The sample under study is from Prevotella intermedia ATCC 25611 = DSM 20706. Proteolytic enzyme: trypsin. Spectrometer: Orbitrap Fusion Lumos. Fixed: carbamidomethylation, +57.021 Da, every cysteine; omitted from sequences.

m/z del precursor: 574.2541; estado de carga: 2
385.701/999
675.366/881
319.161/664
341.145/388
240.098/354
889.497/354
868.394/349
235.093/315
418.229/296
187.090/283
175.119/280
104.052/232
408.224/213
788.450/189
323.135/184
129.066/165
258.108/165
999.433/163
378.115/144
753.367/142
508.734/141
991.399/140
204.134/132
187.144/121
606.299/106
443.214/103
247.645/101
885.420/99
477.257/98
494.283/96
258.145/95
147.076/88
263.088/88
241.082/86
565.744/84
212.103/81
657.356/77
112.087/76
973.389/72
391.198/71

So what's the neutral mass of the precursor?
Subtract 1.00728 from the m/z and multiply the result by 2: 1146.494 Da.

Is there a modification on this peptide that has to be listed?
The answer is no.

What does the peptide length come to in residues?
The peptide has 8 residues.

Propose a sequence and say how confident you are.
- MMDFEYRR [secure, 99%]

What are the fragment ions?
[(175.119, "y1"), (494.283, "y3"), (385.701, "y5++"), (885.420, "y6"), (443.214, "y6++"), (508.734, "y7++"), (263.088, "b2"), (378.115, "b3"), (973.389, "b7"), (477.257, "y3-NH3"), (606.299, "y4-NH3"), (753.367, "y5-NH3"), (868.394, "y6-NH3"), (999.433, "y7-NH3"), (235.093, "a2"), (565.744, "precursor-NH3++"), (104.052, "immonium M"), (112.087, "immonium R-NH3")]